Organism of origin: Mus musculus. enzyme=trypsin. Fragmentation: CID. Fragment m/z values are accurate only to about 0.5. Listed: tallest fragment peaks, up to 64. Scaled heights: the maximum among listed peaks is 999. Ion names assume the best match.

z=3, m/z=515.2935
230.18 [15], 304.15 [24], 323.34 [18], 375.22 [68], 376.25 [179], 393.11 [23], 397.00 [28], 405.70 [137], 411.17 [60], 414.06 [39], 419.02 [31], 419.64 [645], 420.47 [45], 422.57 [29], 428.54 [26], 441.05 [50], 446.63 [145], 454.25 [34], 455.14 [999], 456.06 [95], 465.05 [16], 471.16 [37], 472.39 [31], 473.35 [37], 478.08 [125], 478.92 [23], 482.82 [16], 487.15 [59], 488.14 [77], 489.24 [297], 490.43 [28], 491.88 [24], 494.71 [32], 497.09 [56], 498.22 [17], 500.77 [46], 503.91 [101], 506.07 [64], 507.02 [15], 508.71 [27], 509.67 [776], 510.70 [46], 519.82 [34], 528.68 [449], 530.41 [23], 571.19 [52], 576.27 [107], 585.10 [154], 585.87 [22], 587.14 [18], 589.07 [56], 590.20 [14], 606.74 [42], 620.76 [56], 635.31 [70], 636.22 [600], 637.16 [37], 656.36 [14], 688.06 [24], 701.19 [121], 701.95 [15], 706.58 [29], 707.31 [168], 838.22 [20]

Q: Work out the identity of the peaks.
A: y4 = 488.14 | y5 = 589.07 | b7²⁺ = 478.08 | b8²⁺ = 528.68 | y5-H2O = 571.19 | b2-NH3 = 455.14 | b6-H2O²⁺ = 419.64 | b9-H2O²⁺ = 576.27 | b3 or b9²⁺ = 585.10 | b2-NH3 isotope = 456.06 | y5 isotope = 590.20

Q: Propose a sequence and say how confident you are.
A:
* [+229.1629]-QNLAEAVTLAER	99%

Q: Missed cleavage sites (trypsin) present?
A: No missed cleavages.

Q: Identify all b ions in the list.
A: b7 and b8.

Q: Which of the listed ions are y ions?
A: y4 and y5.

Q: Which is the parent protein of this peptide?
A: Golgin subfamily A member 5 (Golga5, Q9QYE6), residues 385 to 396.